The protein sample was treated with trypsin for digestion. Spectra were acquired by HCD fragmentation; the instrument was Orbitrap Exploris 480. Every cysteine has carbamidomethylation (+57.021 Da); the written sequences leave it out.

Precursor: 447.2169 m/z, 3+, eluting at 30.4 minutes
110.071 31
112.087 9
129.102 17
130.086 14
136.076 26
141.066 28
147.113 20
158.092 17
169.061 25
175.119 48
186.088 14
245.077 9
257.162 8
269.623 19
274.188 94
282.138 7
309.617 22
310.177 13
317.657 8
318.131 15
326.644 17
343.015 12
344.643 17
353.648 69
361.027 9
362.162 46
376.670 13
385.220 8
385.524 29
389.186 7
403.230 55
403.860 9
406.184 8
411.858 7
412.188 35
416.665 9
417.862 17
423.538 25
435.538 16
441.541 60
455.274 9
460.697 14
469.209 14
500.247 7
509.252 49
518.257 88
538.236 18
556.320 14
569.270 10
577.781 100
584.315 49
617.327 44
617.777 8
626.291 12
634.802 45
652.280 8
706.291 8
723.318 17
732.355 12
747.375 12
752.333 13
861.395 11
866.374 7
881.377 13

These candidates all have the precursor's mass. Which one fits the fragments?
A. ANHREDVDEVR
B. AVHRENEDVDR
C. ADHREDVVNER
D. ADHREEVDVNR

Answer: A

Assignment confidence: 0.99
Fragment annotation:
ion	m/z
H immonium	110.071
R-NH3 immonium	112.087
a2	158.092
b2-NH3	169.061
y1	175.119
b2	186.088
internal ED	245.077
y2-NH3	257.162
y2	274.188
b6-NH3^2	353.648
b6^2	362.162
y3-H2O	385.220
y9^3	385.524
y3	403.230
y10^3	423.538
precursor-NH3^3	441.541
b8-NH3^2	460.697
b8^2	469.209
y4-H2O	500.247
y8^2	509.252
y4	518.257
internal HRED	538.236
y9-NH3^2	569.270
y9^2	577.781
y5	617.327
y10-NH3^2	626.291
y10^2	634.802
b6-NH3	706.291
b6	723.318
y6	732.355
y7	861.395